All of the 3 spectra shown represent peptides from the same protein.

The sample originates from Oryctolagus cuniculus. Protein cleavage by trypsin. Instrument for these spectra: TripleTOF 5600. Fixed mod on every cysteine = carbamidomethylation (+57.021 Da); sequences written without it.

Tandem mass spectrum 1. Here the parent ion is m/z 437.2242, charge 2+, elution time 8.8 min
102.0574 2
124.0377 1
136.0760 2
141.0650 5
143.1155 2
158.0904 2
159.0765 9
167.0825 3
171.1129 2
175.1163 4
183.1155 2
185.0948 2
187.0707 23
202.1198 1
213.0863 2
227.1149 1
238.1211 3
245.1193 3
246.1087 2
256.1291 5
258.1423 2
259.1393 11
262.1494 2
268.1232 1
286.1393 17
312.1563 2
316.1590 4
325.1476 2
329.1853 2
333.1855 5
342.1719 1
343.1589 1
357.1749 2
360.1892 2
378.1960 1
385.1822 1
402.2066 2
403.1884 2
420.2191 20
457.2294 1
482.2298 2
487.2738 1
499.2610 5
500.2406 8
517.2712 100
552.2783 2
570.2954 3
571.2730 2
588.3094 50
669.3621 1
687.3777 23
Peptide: GEVAPSASR (firm)
Peak labels:
102.0574 2 ?
124.0377 1 ?
136.0760 2 ?
141.0650 5 ?
143.1155 2 ?
158.0904 2 y1-NH3+
159.0765 9 a2+
167.0825 3 ?
171.1129 2 int. VA
175.1163 4 y1+
183.1155 2 ?
185.0948 2 ?
187.0707 23 b2+
202.1198 1 ?
213.0863 2 ?
227.1149 1 ?
238.1211 3 ?
245.1193 3 ?
246.1087 2 int. SAS
256.1291 5 int. APS
258.1423 2 a3+
259.1393 11 y5++
262.1494 2 y2+
268.1232 1 ?
286.1393 17 b3+
312.1563 2 ?
316.1590 4 y3-NH3+
325.1476 2 ?
329.1853 2 ?
333.1855 5 y3+
342.1719 1 ?
343.1589 1 int. PSAS
357.1749 2 b4+
360.1892 2 ?
378.1960 1 ?
385.1822 1 ?
402.2066 2 y4-H2O+
403.1884 2 y4-NH3+
420.2191 20 y4+
457.2294 1 ?
482.2298 2 ?
487.2738 1 ?
499.2610 5 y5-H2O+
500.2406 8 y5-NH3+
517.2712 100 y5+
552.2783 2 ?
570.2954 3 y6-H2O+
571.2730 2 y6-NH3+
588.3094 50 y6+
669.3621 1 y7-H2O+
687.3777 23 y7+

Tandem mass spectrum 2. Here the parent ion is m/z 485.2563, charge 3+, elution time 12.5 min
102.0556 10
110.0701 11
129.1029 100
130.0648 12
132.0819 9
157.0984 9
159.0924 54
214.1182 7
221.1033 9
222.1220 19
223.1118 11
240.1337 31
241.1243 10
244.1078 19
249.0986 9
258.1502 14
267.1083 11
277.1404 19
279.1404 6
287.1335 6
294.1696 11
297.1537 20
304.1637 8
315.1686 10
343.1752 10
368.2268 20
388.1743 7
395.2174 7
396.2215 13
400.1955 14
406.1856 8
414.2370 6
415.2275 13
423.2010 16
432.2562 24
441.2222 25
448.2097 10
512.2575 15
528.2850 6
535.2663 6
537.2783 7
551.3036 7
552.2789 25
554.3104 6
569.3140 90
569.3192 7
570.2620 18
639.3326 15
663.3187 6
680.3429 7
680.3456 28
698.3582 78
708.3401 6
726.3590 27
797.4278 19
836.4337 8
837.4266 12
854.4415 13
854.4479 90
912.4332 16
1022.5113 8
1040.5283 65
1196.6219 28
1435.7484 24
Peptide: EKGVWGVEHREK (firm)
Peak labels:
102.0556 10 a1+
110.0701 11 imm(H)
129.1029 100 y1-H2O+
130.0648 12 ?
132.0819 9 ?
157.0984 9 int. GV
159.0924 54 imm(W)
214.1182 7 ?
221.1033 9 ?
222.1220 19 ?
223.1118 11 ?
240.1337 31 b2-H2O+
241.1243 10 ?
244.1078 19 int. WG
249.0986 9 int. EH-H2O
258.1502 14 ?
267.1083 11 int. EH
277.1404 19 ?
279.1404 6 ?
287.1335 6 ?
294.1696 11 int. HR
297.1537 20 b3-H2O+
304.1637 8 ?
315.1686 10 b3+
343.1752 10 int. GVW
368.2268 20 ?
388.1743 7 ?
395.2174 7 ?
396.2215 13 b4-H2O+
400.1955 14 int. GVWG
406.1856 8 ?
414.2370 6 b4+
415.2275 13 y3-NH3+
423.2010 16 int. GVEH
432.2562 24 y3+
441.2222 25 ?
448.2097 10 ?
512.2575 15 y8-NH3++
528.2850 6 ?
535.2663 6 ?
537.2783 7 ?
551.3036 7 y4-H2O+
552.2789 25 ?
554.3104 6 ?
569.3140 90 y4+
569.3192 7 ?
570.2620 18 ?
639.3326 15 b6-H2O+
663.3187 6 ?
680.3429 7 ?
680.3456 28 y5-H2O+
698.3582 78 y5+
708.3401 6 ?
726.3590 27 ?
797.4278 19 y6+
836.4337 8 y7-H2O+
837.4266 12 y7-NH3+
854.4415 13 ?
854.4479 90 y7+
912.4332 16 ?
1022.5113 8 b9+
1040.5283 65 y8+
1196.6219 28 y10+
1435.7484 24 ?

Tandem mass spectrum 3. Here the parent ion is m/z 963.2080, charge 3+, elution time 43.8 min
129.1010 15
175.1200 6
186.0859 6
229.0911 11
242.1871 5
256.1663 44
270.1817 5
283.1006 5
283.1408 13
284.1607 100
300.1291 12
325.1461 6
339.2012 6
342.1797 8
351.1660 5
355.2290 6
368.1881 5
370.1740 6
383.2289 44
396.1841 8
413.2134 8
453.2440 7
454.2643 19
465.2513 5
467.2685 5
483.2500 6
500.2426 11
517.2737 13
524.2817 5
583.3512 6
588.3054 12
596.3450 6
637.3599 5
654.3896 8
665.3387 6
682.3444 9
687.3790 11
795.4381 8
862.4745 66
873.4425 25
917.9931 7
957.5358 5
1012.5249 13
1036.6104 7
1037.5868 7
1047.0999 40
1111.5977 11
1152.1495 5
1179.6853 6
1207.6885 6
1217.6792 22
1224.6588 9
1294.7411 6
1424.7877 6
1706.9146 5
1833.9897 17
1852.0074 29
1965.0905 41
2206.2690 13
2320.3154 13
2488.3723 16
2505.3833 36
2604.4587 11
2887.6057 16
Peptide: (+42.01)-AGLVANNLKLQPGQSLLVRGEVAPSASR (firm)
Peak labels:
129.1010 15 ?
175.1200 6 y1+
186.0859 6 int. AN
229.0911 11 int. NN
242.1871 5 int. LK
256.1663 44 a3+
270.1817 5 int. GLV
283.1006 5 ?
283.1408 13 int. QPG
284.1607 100 b3+
300.1291 12 int. ANN
325.1461 6 ?
339.2012 6 int. LQP
342.1797 8 int. NNL
351.1660 5 ?
355.2290 6 ?
368.1881 5 ?
370.1740 6 int. PGQS
383.2289 44 b4+
396.1841 8 ?
413.2134 8 int. ANNL
453.2440 7 ?
454.2643 19 b5+
465.2513 5 ?
467.2685 5 ?
483.2500 6 ?
500.2426 11 y5-NH3+
517.2737 13 y5+
524.2817 5 ?
583.3512 6 ?
588.3054 12 y6+
596.3450 6 int. PGQSLL
637.3599 5 ?
654.3896 8 ?
665.3387 6 ?
682.3444 9 b7+
687.3790 11 y7+
795.4381 8 b8+
862.4745 66 y17++
873.4425 25 y9+
917.9931 7 y18-NH3++
957.5358 5 prec-NH3+++
1012.5249 13 y10-NH3+
1036.6104 7 b10+
1037.5868 7 ?
1047.0999 40 y20++
1111.5977 11 y11-NH3+
1152.1495 5 y22-NH3++
1179.6853 6 ?
1207.6885 6 ?
1217.6792 22 y23++
1224.6588 9 y12-NH3+
1294.7411 6 ?
1424.7877 6 y14-NH3+
1706.9146 5 y17-NH3+
1833.9897 17 y18-H2O+
1852.0074 29 y18+
1965.0905 41 y19+
2206.2690 13 y21+
2320.3154 13 y22+
2488.3723 16 y24-NH3+
2505.3833 36 y24+
2604.4587 11 y25+
2887.6057 16 prec+

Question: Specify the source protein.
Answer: Galectin (LGALS1, G1TPZ1).

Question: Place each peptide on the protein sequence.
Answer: AGLVANNLKLQPGQSLLVRGEVAPSASR (2-29), GEVAPSASR (21-29), EKGVWGVEHREK (64-75).

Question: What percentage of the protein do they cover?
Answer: 40 of the 134 residues, or 30%.